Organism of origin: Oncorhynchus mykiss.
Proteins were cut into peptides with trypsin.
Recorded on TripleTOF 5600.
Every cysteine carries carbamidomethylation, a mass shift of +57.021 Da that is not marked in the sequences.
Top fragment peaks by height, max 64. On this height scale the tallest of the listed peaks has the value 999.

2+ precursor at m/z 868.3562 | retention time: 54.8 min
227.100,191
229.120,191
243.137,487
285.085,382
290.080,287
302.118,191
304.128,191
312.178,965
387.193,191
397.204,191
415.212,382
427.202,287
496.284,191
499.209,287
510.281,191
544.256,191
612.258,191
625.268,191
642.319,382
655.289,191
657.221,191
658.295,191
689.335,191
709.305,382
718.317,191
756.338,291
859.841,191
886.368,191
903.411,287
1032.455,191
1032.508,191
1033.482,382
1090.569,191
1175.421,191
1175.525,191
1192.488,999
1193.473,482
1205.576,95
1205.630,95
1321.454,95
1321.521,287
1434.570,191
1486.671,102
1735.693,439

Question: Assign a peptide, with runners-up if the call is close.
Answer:
- WDLECEFNNTDHR (very high, 99%)

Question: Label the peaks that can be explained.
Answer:
y2+ +HR 312.178
y3+ +D 427.202
y6+ +NNT 756.338
y7+ +F 903.411
y8+ +E 1032.455
y9+ +C 1192.488
y10+ +E 1321.521
b2+ +WD 302.118
y5-NH3+ 625.268
y7-NH3+ 886.368
y11-NH3++ 709.305
precursor-NH3++ 859.841

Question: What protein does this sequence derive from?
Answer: protein-glutamine gamma-glutamyltransferase (LOC110528485, A0A8C7UTF8), residues 1826 to 1838; the same sequence is also encoded elsewhere (other genes: 3).

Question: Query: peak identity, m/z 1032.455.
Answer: The signal at m/z 1032.455 is annotated y8+: the last 8 residues (EFNNTDHR), charge 1+.

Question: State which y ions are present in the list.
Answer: y2, y3, y6, y7, y8, y9 and y10.